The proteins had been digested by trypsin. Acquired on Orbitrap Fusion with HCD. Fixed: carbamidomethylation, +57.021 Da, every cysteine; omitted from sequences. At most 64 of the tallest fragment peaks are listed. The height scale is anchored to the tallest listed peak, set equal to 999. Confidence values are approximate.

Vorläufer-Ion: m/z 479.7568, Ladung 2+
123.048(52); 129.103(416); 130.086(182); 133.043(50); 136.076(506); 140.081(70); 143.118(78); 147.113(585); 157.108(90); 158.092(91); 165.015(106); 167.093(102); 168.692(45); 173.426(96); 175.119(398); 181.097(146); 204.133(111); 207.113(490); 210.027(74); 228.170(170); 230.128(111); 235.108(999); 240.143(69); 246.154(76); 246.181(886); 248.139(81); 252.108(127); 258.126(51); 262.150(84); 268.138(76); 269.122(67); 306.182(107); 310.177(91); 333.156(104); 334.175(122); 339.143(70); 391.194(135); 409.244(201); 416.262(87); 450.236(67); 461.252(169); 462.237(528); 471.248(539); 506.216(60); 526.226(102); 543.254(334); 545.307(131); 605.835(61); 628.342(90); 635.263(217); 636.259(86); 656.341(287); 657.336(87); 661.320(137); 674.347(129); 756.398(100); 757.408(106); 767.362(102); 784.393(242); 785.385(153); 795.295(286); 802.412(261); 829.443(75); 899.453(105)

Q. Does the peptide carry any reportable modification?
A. No, none.

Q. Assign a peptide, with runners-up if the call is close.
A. {"RQEELQR": 0.99}

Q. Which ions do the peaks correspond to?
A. parent-NH3²⁺ 471.248 | y1 175.119 | b4 543.254 | b5 656.341 | y6 802.412 | b6 784.393 | y6-NH3 785.385 | y4 545.307 | y5 674.347 | b6-NH3 767.362 | b4-NH3 526.226 | a6 756.398 | y1-NH3 158.092 | y1-H2O 157.108 | a5 628.342 | y3 416.262 | b2-NH3 268.138

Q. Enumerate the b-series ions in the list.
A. b4, b5 and b6.

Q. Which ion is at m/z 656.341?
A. Ion: b5. m/z: 656.341. Corresponds to the first 5 residues (RQEEL), charge 1+.